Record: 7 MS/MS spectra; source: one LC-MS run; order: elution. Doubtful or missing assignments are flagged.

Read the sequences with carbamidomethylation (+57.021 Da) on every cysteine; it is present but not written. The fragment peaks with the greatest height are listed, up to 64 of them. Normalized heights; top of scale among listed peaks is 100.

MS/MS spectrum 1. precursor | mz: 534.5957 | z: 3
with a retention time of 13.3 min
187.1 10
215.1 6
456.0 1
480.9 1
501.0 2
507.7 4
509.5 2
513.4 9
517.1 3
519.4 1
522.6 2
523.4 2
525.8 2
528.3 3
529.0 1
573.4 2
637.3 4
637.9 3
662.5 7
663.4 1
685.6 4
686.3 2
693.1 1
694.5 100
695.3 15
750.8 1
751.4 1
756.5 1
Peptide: TLNKQGM[Oxidation]MM[Dioxidation]SIATK [very low, 30%]; alternatively TLNKQGMM[Dioxidation]M[Oxidation]SIATK [very low, 30%]; alternatively TLNKQGM[Oxidation]M[Dioxidation]MSIATK [very low, 30%]
Fragment matches for the leading candidate:
187.1 10 a2
215.1 6 b2
456.0 1 ?
480.9 1 ?
501.0 2 ?
507.7 4 ?
509.5 2 y9++
513.4 9 ?
517.1 3 ?
519.4 1 ?
522.6 2 ?
523.4 2 ?
525.8 2 ?
528.3 3 ?
529.0 1 ?
573.4 2 y10++
637.3 4 y11++
637.9 3 ?
662.5 7 ?
663.4 1 ?
685.6 4 ?
686.3 2 ?
693.1 1 ?
694.5 100 y12++
695.3 15 ?
750.8 1 ?
751.4 1 ?
756.5 1 ?

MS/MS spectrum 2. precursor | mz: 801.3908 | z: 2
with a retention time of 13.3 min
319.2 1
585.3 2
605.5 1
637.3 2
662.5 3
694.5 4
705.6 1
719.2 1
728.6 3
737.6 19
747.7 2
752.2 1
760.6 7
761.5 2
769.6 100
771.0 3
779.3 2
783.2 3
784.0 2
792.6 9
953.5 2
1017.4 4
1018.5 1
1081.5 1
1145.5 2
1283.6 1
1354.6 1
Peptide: TLNKQGM[Dioxidation]MM[Oxidation]SIATK [very low, 15%]; alternatively TLNKQGM[Dioxidation]M[Oxidation]MSIATK [very low, 15%]; alternatively TLNKQGMM[Dioxidation]M[Oxidation]SIATK [very low, 10%]; alternatively other [low, 60%]
Fragment matches for the leading candidate:
319.2 1 y3
585.3 2 b5
605.5 1 ?
637.3 2 y11++
662.5 3 ?
694.5 4 y12++
705.6 1 ?
719.2 1 ?
728.6 3 ?
737.6 19 ?
747.7 2 ?
752.2 1 ?
760.6 7 ?
761.5 2 ?
769.6 100 ?
771.0 3 ?
779.3 2 y7-H2O
783.2 3 ?
784.0 2 ?
792.6 9 precursor-H2O++
953.5 2 ?
1017.4 4 y9
1018.5 1 y9 iso1
1081.5 1 ?
1145.5 2 y10
1283.6 1 b11
1354.6 1 b12

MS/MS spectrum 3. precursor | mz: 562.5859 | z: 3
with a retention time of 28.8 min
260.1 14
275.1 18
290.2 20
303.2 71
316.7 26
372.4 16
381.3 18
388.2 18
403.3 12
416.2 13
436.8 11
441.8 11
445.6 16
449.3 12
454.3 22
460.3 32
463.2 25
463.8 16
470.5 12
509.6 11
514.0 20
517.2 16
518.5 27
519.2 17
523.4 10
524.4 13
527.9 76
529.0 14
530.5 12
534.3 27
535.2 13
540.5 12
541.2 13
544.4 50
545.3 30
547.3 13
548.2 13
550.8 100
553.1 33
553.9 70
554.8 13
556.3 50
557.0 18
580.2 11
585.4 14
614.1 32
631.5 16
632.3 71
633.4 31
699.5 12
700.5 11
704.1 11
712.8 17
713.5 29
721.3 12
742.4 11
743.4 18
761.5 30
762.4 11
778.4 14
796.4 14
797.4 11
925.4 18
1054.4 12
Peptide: ERFFSEEEN[Deamidated]GGIDR [high, 98%]
Error: +1.8 ppm
Explained intensity: 40%
Cleavages seen: 8 of 13
Stretches of unproven order: E1-F4, S5-E6, D13-R14
Fragment matches:
260.1 14 ?
275.1 18 ?
290.2 20 y2
303.2 71 ?
316.7 26 y6++
372.4 16 ?
381.3 18 y7++
388.2 18 ?
403.3 12 y3
416.2 13 b3-NH3
436.8 11 ?
441.8 11 ?
445.6 16 y8++
449.3 12 ?
454.3 22 ?
460.3 32 y4
463.2 25 b7++
463.8 16 ?
470.5 12 ?
509.6 11 ?
514.0 20 ?
517.2 16 y5
518.5 27 ?
519.2 17 ?
523.4 10 ?
524.4 13 ?
527.9 76 b8++
529.0 14 ?
530.5 12 ?
534.3 27 ?
535.2 13 ?
540.5 12 ?
541.2 13 ?
544.4 50 ?
545.3 30 ?
547.3 13 ?
548.2 13 ?
550.8 100 ?
553.1 33 ?
553.9 70 y10++
554.8 13 ?
556.3 50 ?
557.0 18 ?
580.2 11 b4
585.4 14 b9++
614.1 32 b10++
631.5 16 ?
632.3 71 y6
633.4 31 y6 iso1
699.5 12 ?
700.5 11 ?
704.1 11 ?
712.8 17 ?
713.5 29 ?
721.3 12 ?
742.4 11 ?
743.4 18 ?
761.5 30 y7
762.4 11 y7 iso1
778.4 14 b6-H2O
796.4 14 b6
797.4 11 ?
925.4 18 b7
1054.4 12 b8

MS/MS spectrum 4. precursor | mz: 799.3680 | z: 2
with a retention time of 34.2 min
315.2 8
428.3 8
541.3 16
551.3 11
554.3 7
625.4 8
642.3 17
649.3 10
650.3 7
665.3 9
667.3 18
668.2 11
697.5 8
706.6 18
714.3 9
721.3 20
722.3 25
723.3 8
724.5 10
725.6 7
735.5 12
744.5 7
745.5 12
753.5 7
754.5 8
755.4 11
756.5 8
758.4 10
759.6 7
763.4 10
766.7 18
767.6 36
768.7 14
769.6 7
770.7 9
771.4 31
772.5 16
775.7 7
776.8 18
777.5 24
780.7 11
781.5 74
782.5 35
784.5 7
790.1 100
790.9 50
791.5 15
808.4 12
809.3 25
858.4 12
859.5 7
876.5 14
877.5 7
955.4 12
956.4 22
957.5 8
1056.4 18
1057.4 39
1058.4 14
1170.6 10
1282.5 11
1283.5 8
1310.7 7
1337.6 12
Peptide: GEQLLTFSGNNM[Oxidation]N[Deamidated]R [low, 50%]; alternatively GEQLLTFSGNN[Deamidated]M[Oxidation]NR [low, 45%]
Fragment matches for the leading candidate:
315.2 8 b3
428.3 8 b4
541.3 16 b5
551.3 11 y4
554.3 7 ?
625.4 8 b6-NH3
642.3 17 b6 or y11++
649.3 10 ?
650.3 7 ?
665.3 9 y5
667.3 18 ?
668.2 11 ?
697.5 8 y12-H2O++
706.6 18 y12++
714.3 9 ?
721.3 20 ?
722.3 25 y6
723.3 8 y6 iso1
724.5 10 ?
725.6 7 ?
735.5 12 ?
744.5 7 ?
745.5 12 ?
753.5 7 ?
754.5 8 ?
755.4 11 ?
756.5 8 ?
758.4 10 ?
759.6 7 ?
763.4 10 ?
766.7 18 ?
767.6 36 ?
768.7 14 ?
769.6 7 ?
770.7 9 ?
771.4 31 ?
772.5 16 ?
775.7 7 ?
776.8 18 ?
777.5 24 ?
780.7 11 ?
781.5 74 ?
782.5 35 ?
784.5 7 ?
790.1 100 precursor-H2O++
790.9 50 ?
791.5 15 ?
808.4 12 ?
809.3 25 y7
858.4 12 b8-H2O
859.5 7 ?
876.5 14 b8
877.5 7 b8 iso1
955.4 12 ?
956.4 22 y8
957.5 8 y8 iso1
1056.4 18 ?
1057.4 39 y9
1058.4 14 y9 iso1
1170.6 10 y10
1282.5 11 ?
1283.5 8 ?
1310.7 7 ?
1337.6 12 ?

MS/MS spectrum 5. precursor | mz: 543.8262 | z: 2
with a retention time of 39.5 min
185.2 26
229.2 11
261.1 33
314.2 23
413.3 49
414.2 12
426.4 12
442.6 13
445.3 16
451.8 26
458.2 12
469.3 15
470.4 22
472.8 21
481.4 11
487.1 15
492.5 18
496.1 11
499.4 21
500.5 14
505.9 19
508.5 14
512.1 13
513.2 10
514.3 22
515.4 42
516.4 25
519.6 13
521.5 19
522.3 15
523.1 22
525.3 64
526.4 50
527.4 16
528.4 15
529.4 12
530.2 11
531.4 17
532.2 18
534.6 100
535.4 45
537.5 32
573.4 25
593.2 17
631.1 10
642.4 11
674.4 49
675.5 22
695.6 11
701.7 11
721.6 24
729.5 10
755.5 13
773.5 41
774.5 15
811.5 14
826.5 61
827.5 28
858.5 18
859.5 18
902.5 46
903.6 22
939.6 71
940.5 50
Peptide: ALEVTKLAIE [high, 99%]
Error: +4.2 ppm
Explained intensity: 50%
Cleavages seen: 9 of 9
Stretches of unproven order: none
Fragment matches:
185.2 26 b2
229.2 11 ?
261.1 33 y2
314.2 23 b3
413.3 49 b4
414.2 12 b4 iso1
426.4 12 ?
442.6 13 ?
445.3 16 y4
451.8 26 y8++
458.2 12 ?
469.3 15 ?
470.4 22 ?
472.8 21 ?
481.4 11 ?
487.1 15 ?
492.5 18 ?
496.1 11 ?
499.4 21 ?
500.5 14 ?
505.9 19 ?
508.5 14 y9++
512.1 13 ?
513.2 10 ?
514.3 22 b5
515.4 42 ?
516.4 25 ?
519.6 13 ?
521.5 19 ?
522.3 15 ?
523.1 22 ?
525.3 64 ?
526.4 50 ?
527.4 16 ?
528.4 15 ?
529.4 12 ?
530.2 11 ?
531.4 17 ?
532.2 18 ?
534.6 100 precursor-H2O++
535.4 45 ?
537.5 32 ?
573.4 25 y5
593.2 17 ?
631.1 10 ?
642.4 11 b6
674.4 49 y6
675.5 22 y6 iso1
695.6 11 ?
701.7 11 ?
721.6 24 ?
729.5 10 ?
755.5 13 b7
773.5 41 y7
774.5 15 y7 iso1
811.5 14 ?
826.5 61 b8
827.5 28 b8 iso1
858.5 18 ?
859.5 18 ?
902.5 46 y8
903.6 22 y8 iso1
939.6 71 b9
940.5 50 b9 iso1

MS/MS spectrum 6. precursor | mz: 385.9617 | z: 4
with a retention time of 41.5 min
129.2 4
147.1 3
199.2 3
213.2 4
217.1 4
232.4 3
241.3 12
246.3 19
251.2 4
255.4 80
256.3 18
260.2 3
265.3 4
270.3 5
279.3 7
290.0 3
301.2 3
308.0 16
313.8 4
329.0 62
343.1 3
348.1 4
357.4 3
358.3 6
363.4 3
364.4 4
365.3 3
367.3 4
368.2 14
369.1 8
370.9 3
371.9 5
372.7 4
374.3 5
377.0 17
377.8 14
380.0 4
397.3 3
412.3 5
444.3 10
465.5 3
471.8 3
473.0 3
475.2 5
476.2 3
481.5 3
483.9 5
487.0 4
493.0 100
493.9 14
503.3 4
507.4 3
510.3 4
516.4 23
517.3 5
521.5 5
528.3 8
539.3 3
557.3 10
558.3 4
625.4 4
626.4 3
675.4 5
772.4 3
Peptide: PKISMPDFDLHLK [high, 99%]
Error: +3.7 ppm
Explained intensity: 37%
Cleavages seen: 8 of 12
Stretches of unproven order: P1-M5
Fragment matches:
129.2 4 ?
147.1 3 y1
199.2 3 ?
213.2 4 ?
217.1 4 ?
232.4 3 ?
241.3 12 ?
246.3 19 ?
251.2 4 ?
255.4 80 ?
256.3 18 ?
260.2 3 y2
265.3 4 ?
270.3 5 ?
279.3 7 ?
290.0 3 ?
301.2 3 ?
308.0 16 ?
313.8 4 ?
329.0 62 y8+++
343.1 3 ?
348.1 4 ?
357.4 3 ?
358.3 6 ?
363.4 3 ?
364.4 4 ?
365.3 3 ?
367.3 4 ?
368.2 14 ?
369.1 8 ?
370.9 3 ?
371.9 5 ?
372.7 4 ?
374.3 5 ?
377.0 17 ?
377.8 14 ?
380.0 4 ?
397.3 3 y3
412.3 5 ?
444.3 10 y7++
465.5 3 ?
471.8 3 ?
473.0 3 ?
475.2 5 ?
476.2 3 ?
481.5 3 ?
483.9 5 ?
487.0 4 ?
493.0 100 y8++
493.9 14 ?
503.3 4 ?
507.4 3 ?
510.3 4 y4
516.4 23 b9++
517.3 5 ?
521.5 5 ?
528.3 8 ?
539.3 3 ?
557.3 10 b5
558.3 4 ?
625.4 4 y5
626.4 3 ?
675.4 5 ?
772.4 3 y6

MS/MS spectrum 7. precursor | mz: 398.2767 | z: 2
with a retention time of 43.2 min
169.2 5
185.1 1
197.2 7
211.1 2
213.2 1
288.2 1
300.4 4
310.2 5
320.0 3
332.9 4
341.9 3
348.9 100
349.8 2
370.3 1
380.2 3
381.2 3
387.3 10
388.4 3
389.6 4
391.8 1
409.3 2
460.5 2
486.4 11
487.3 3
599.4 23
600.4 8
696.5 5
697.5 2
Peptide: VPLVVRL [high, 99%]
Error: +1.3 ppm
Explained intensity: 86%
Cleavages seen: 5 of 6
Stretches of unproven order: R6-L7
Fragment matches:
169.2 5 a2
185.1 1 ?
197.2 7 b2
211.1 2 ?
213.2 1 ?
288.2 1 y2
300.4 4 y5++
310.2 5 b3
320.0 3 ?
332.9 4 ?
341.9 3 ?
348.9 100 y6++
349.8 2 ?
370.3 1 y3-NH3
380.2 3 ?
381.2 3 ?
387.3 10 y3
388.4 3 y3 iso1
389.6 4 ?
391.8 1 ?
409.3 2 b4
460.5 2 ?
486.4 11 y4
487.3 3 y4 iso1
599.4 23 y5
600.4 8 y5 iso1
696.5 5 y6
697.5 2 y6 iso1

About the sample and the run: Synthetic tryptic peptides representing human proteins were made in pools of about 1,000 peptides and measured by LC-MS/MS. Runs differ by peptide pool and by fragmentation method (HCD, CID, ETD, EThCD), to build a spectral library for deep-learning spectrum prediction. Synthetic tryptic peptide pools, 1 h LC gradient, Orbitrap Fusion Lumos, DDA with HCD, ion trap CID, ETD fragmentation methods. Experimental condition: run type: standard; material: synthetic tryptic peptide pool. Fragmentation method: CID. Fragment masses are of low resolution, good to about 0.5 m/z. Source: synthetic peptides.